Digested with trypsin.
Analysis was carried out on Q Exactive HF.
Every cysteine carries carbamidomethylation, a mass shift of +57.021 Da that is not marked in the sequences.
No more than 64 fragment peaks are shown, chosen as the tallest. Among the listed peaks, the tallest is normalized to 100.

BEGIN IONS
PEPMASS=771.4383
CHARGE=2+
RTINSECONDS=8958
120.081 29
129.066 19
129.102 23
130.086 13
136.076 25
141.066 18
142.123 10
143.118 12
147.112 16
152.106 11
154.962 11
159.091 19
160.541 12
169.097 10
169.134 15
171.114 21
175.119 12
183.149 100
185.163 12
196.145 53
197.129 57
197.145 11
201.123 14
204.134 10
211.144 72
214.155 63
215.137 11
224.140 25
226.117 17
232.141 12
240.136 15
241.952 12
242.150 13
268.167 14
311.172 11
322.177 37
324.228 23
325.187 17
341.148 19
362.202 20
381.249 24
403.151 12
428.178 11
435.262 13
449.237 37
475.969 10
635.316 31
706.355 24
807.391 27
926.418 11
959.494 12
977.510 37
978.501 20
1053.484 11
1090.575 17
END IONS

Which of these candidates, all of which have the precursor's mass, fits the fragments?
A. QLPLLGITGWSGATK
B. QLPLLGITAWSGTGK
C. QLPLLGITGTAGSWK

Answer B: QLPLLGITAWSGTGK.

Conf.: secure, 99%
Peak labels:
147.11	y1+
204.13	y2+
362.20	y4+
449.24	y5+
635.32	y6+
706.36	y7+
807.39	y8+
977.51	y10+
1090.58	y11+
242.15	b2+
129.10	y1-H2O+
130.09	y1-NH3+
959.49	y10-H2O+
224.14	b2-H2O+
322.18	b3-NH3+
435.26	b4-NH3+
214.16	a2+
324.23	internal LPL
381.25	internal PLLG
159.09	Imm-W